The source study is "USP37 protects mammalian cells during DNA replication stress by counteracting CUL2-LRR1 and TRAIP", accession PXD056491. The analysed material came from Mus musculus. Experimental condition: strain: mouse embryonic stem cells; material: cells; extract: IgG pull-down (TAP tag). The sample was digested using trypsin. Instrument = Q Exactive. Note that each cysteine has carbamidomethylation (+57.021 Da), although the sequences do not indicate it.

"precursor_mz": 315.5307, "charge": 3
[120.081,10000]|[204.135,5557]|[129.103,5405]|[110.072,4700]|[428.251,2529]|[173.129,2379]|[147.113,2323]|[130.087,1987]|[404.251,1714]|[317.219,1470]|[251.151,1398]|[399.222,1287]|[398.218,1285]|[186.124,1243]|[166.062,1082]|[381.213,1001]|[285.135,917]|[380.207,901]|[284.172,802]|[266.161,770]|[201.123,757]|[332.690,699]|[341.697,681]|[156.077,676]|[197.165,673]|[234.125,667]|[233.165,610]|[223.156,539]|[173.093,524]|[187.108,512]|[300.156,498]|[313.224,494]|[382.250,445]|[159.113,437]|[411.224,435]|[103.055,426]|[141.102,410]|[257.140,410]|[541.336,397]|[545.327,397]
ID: KLADISLGK (confident, 99%)
PTMs: none
Formula: C42H77N11O13
Precursor error: +0.0 ppm
Intensity explained: 42%
Bonds covered: 6 of 8
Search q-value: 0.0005
Peak labels:
204.14,y_2
129.10,y_1-H2O
428.25,b_4
147.11,y_1
130.09,y_1-NH3
404.25,y_4
317.22,y_3
186.12,y_2-H2O
187.11,y_2-NH3
300.16,internal LAD
313.22,b_3
159.11,y_3++
411.22,b_4-NH3
541.34,b_5